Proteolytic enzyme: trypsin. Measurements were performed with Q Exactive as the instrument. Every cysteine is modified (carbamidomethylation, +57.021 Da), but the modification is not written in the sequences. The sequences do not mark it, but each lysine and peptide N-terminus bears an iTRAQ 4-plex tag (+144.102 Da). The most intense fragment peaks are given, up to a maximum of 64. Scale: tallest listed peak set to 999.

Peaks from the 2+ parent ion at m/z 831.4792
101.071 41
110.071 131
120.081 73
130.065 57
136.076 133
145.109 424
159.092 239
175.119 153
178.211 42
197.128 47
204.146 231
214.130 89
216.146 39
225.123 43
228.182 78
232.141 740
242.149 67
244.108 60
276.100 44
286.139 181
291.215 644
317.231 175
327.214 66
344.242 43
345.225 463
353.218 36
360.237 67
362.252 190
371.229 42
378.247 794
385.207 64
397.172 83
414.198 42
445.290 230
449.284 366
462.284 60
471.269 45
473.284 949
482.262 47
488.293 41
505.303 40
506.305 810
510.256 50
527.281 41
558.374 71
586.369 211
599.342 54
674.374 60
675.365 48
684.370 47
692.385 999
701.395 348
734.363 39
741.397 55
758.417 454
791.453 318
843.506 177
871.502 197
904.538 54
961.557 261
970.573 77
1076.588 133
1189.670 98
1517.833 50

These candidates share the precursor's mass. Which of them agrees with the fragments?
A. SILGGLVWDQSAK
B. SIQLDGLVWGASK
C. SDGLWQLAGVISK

Choice B (SIQLDGLVWGASK).

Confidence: near certain
Interpreted peaks: immonium Q at 101.07, whole tag at 145.11, immonium W at 159.09, a1 at 204.15, b1 at 232.14, int IQ at 242.15, int WG at 244.11, int LDG at 286.14, y1 at 291.22, a2 at 317.23, b2-18 at 327.21, b2 at 345.23, y2-18 at 360.24, y2 at 378.25, int DGLV at 385.21, int QLDG at 414.20, a3 at 445.29, y3 at 449.28, b3 at 473.28, y4-18 at 488.29, y4 at 506.31, a4 at 558.37, b4 at 586.37, y5-18 at 674.37, y5-17 at 675.37, b5-17 at 684.37, y5 at 692.39, b5 at 701.40, b6-17 at 741.40, b6 at 758.42, y6 at 791.45, a7 at 843.51, b7 at 871.50, y7 at 904.54, y8 at 961.56, b8 at 970.57, y9 at 1076.59, y10 at 1189.67